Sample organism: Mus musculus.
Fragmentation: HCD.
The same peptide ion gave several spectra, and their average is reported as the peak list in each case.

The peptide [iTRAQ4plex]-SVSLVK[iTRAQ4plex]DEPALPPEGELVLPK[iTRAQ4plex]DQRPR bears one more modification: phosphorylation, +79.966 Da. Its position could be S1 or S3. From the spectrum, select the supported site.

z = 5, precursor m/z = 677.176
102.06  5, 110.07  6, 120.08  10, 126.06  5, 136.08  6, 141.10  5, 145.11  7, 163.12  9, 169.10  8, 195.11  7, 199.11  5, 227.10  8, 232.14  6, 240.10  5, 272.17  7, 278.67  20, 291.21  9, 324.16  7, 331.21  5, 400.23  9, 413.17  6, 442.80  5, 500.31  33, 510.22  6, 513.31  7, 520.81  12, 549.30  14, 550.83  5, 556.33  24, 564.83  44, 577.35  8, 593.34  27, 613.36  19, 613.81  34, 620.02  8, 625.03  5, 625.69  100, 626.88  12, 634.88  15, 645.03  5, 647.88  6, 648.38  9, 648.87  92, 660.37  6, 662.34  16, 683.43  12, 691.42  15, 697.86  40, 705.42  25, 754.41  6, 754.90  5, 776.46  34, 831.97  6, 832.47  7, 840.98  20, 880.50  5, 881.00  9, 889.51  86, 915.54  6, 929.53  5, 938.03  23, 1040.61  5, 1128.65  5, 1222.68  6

Take b1 at 232.14 and b2 at 331.21: this evidence fits S3 and not S1. The modification lies on S3, hence [iTRAQ4plex]-SVS[Phospho]LVK[iTRAQ4plex]DEPALPPEGELVLPK[iTRAQ4plex]DQRPR.

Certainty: 0.95
Interpreted peaks:
- 102.06: imm. E
- 141.10: internal-PA-CO
- 145.11: intact tag
- 169.10: internal-PA
- 195.11: internal-PP
- 199.11: internal-EP-CO
- 227.10: internal-EP
- 232.14: b1
- 272.17: y2
- 278.67: y4^2+
- 324.16: internal-PPE
- 331.21: b2
- 413.17: internal-DEPA
- 442.80: b6-H3PO4^2+
- 500.31: b7-H3PO4^2+
- 510.22: internal-PPEGE
- 513.31: b4-H3PO4
- 520.81: y7^2+
- 549.30: b7^2+
- 556.33: y4
- 564.83: b8-H3PO4^2+
- 577.35: y8^2+
- 593.34: y14^3+
- 613.36: b9-H3PO4^2+
- 613.81: b8^2+
- 625.69: y15^3+
- 626.88: y9^2+
- 648.87: b10-H3PO4^2+
- 662.34: b9^2+
- 683.43: y10^2+
- 697.86: b10^2+
- 705.42: b11-H3PO4^2+
- 754.41: b11^2+
- 754.90: b11^2+ isotope
- 776.46: y12^2+
- 831.97: y13-H2O^2+
- 832.47: y13-NH3^2+
- 840.98: y13^2+
- 880.50: y14-H2O^2+
- 881.00: y14-NH3^2+
- 889.51: y14^2+
- 929.53: y15-NH3^2+
- 938.03: y15^2+
- 1040.61: y7
- 1128.65: b8-H3PO4